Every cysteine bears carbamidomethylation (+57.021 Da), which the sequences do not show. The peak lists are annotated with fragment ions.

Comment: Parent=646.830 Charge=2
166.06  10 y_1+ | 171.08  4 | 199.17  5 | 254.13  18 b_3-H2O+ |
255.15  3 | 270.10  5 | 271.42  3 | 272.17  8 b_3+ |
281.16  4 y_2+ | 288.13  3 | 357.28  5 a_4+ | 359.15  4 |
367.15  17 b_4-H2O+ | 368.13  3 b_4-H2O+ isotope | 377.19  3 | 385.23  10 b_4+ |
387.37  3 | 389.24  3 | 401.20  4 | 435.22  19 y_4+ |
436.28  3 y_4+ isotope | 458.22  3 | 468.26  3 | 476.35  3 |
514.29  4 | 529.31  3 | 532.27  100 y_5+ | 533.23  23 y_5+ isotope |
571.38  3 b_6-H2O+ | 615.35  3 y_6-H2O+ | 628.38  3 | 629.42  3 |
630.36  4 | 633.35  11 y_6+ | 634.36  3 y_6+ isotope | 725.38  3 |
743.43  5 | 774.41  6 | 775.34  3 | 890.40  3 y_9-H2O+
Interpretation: ASLIFGATPPGDF - 99%
Modified residues: none; Molecular formula: C61H89N13O18; Theoretical neutral mass: 1291.6449 Da; Explained intensity: 75%; Bonds covered: 7 of 12; Precursor neutral mass: 1291.645 Da; Termini: one end was not made by the enzyme

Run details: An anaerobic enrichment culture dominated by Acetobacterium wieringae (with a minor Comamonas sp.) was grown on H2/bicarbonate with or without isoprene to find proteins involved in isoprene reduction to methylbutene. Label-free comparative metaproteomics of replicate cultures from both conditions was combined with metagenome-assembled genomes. Recorded for this sample: organism: enrichment culture (Acetobacterium wieringae and Comamonas sp.); material: cells; medium: H2/bicarbonate minimal medium; treatment: isoprene; time: 10 days. Peptides were produced with trypsin as the protease. Spectra were acquired by HCD fragmentation; the instrument was Orbitrap Fusion Lumos. Expect fragment mass errors of up to 0.5 m/z.